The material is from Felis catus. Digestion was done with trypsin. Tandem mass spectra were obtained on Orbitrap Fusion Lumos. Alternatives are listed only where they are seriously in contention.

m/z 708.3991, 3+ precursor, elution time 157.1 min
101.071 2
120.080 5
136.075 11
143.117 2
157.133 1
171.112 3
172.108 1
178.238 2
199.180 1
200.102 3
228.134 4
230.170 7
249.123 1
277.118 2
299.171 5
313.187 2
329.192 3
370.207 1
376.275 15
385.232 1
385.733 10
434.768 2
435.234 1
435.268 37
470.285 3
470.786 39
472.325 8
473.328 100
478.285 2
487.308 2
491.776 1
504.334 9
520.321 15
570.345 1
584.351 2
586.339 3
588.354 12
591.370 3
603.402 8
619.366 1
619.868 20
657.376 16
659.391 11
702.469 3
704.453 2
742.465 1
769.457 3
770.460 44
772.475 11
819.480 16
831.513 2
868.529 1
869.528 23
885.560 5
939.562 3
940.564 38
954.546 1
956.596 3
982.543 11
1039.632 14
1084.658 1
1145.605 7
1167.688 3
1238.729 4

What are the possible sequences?
(tmt)-TFIIDYYFEVVQK(tmt) - very strong, 99%

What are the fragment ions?
101.07 is immonium Q | 120.08 is immonium F | 136.08 is immonium Y | 230.17 is cleaved tag | 376.28 is y1 | 478.29 is b2 | 487.31 is y2-NH3 | 504.33 is y2 | 591.37 is b3 | 603.40 is y3 | 702.47 is y4 | 704.45 is b4 | 819.48 is b5 | 831.51 is y5 | 954.55 is a6 | 982.54 is b6 | 1145.61 is b7
Looks chimeric with: (tmt)-INEAIVAVQAIIADPK(tmt) (3+, m/z 708.43): 473.33 is y2 | 586.34 is b3 | 588.35 is y3 | 657.38 is b4 | 659.39 is y4 | 770.46 is b5 | 772.48 is y5 | 869.53 is b6 | 885.56 is y6 | 940.56 is b7 | 956.60 is y7 | 1039.63 is b8 | 1084.66 is y8 | 1167.69 is b9 | 1238.73 is b10